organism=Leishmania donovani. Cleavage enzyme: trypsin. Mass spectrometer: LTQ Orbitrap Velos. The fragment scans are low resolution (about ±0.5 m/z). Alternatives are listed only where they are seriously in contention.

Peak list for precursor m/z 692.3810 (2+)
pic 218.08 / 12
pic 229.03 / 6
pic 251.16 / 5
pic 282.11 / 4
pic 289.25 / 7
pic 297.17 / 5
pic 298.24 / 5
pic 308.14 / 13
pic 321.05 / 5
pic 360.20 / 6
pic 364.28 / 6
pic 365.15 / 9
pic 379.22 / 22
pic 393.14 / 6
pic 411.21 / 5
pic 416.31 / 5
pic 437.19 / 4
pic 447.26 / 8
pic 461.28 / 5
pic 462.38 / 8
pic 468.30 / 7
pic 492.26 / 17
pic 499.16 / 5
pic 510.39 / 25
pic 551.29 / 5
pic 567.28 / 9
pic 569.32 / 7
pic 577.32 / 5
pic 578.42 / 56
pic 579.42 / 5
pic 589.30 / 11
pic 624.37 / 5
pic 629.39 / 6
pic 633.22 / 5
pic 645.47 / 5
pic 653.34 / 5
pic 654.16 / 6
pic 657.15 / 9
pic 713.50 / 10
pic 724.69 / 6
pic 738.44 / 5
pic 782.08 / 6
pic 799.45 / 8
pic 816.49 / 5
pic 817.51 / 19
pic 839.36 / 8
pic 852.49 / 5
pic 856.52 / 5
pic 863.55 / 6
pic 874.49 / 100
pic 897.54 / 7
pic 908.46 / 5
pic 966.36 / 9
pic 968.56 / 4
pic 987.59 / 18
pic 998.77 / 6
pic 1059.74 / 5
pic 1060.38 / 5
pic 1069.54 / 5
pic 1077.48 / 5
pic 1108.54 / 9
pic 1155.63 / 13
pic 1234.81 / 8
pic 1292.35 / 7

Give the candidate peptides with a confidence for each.
EVPALGEVQTAAAK
Confidence in the match: 0.99

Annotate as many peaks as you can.
218.08,y2 +AK
289.25,y3 +A
360.20,y4 +A
461.28,y5 +T
589.30,y6 +Q
817.51,y8 +EV
874.49,y9 +G
987.59,y10 +L
1155.63,y12 +PA
578.42,y12^2
229.03,b2 +EV
510.39,b5 +PAL
567.28,b6 +G
799.45,y8-18
856.52,y9-18
308.14,b3-18
379.22,b4-18
492.26,b5-18
1077.48,b11-18
298.24,a3

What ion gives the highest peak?
The peak at m/z 874.49 is the ion y9, which here means the last 9 residues (GEVQTAAAK), charge 1+.

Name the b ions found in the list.
b2, b5 and b6.

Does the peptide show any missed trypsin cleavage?
None present.